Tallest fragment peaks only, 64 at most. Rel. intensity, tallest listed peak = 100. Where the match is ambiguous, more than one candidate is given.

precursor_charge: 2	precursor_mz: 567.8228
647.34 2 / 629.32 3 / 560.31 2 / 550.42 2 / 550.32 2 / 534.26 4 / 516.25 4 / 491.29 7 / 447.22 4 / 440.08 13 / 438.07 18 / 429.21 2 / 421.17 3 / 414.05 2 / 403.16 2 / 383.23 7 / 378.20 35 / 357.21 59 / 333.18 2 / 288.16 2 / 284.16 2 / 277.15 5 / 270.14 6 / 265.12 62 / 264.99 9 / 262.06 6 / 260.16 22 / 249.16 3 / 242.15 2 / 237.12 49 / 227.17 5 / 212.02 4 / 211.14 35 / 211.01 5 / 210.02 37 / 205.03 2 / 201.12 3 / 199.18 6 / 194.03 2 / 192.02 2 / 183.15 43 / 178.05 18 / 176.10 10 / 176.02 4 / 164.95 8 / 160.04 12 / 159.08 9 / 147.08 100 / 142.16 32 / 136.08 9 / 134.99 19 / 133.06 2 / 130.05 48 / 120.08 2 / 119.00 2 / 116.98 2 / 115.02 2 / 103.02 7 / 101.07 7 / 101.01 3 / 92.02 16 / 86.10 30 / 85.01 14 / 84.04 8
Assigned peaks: 147.08 is y1 +Q | 260.16 is y2 +L | 357.21 is y3 +P | 265.12 is b2 +TY | 378.20 is b3 +L | 491.29 is b4 +I | 130.05 is y1-NH3 | 242.15 is y2-H2O | 560.31 is b5-H2O | 647.34 is b6-H2O | 237.12 is a2 | 183.15 is internal IP-CO | 199.18 is internal LI-CO | 201.12 is internal IS | 211.14 is internal IP | 227.17 is internal LI | 249.16 is internal YL-CO | 270.14 is internal ISS-H2O | 277.15 is internal YL | 288.16 is internal ISS | 84.04 is imm(Q-NH3) | 86.10 is imm(L/I) | 101.07 is imm(Q) | 136.08 is imm(Y)
Ranked matches:
- TYLISSIPLQ (confident)
Mods: none | Chemical formula: C53H87N11O16 | Error: -1.9 ppm | Matched intensity: 65% | Cleavages seen: 6 of 9 | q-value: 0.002 | Protein: Prolactin-inducible protein (PIP, P12273) | Position in protein: 70-79 | Neutral mass: 1133.631 Da | Termini: one end was not made by the enzyme | Order not shown by the fragments: T1-Y2, S5-I7

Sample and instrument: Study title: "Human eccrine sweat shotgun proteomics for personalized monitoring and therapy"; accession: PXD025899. Source organism: Homo sapiens. Sample details: material: eccrine sweat; clinical group: healthy. Proteolysis: trypsin. Instrument = Q Exactive Plus. Multiply charged fragments may be listed at their singly charged m/z, since the data were charge-deconvoluted.